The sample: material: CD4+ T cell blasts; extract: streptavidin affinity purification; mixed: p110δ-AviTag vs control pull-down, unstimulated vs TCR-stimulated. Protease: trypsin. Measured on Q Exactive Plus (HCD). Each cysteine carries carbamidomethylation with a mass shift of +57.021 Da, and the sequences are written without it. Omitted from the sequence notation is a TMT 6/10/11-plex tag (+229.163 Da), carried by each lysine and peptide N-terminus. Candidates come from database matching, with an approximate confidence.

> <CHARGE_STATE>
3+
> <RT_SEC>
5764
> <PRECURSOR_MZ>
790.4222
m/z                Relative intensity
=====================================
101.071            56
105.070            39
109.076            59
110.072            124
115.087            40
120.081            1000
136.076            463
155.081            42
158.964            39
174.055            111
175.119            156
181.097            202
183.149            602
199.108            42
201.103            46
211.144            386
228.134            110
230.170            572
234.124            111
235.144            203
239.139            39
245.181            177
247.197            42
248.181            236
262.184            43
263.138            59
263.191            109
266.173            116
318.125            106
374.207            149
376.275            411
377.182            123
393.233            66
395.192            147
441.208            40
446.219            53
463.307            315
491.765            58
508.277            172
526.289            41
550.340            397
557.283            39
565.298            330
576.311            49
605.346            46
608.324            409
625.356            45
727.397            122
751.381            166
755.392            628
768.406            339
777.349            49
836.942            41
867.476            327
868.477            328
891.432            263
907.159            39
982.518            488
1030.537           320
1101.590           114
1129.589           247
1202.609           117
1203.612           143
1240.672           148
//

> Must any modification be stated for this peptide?
Yes. Mods: dioxidation on W12.

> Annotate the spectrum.
120.08 (imm F), 755.39 (b4), 183.15 (PI-CO internal), 230.17 (intact tag), 982.52 (b6), 136.08 (imm Y), 376.28 (y1), 608.32 (b3), 550.34 (y3), 211.14 (PI internal), 768.41 (y4), 868.48 (b5), 867.48 (y5), 1030.54 (y6), 463.31 (y2), 1129.59 (b7), 235.14 (YV-CO internal), 751.38 (y4-NH3), 374.21 (PIY internal), 1240.67 (y8), 727.40 (a4), 1101.59 (a7), 228.13 (IN internal), 393.23 (b1), 263.14 (YV internal), 101.07 (imm Q)

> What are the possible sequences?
{"YSQFINFPIYVW[Dioxidation]SSK": "good"}

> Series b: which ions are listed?
b1, b3, b4, b5, b6 and b7.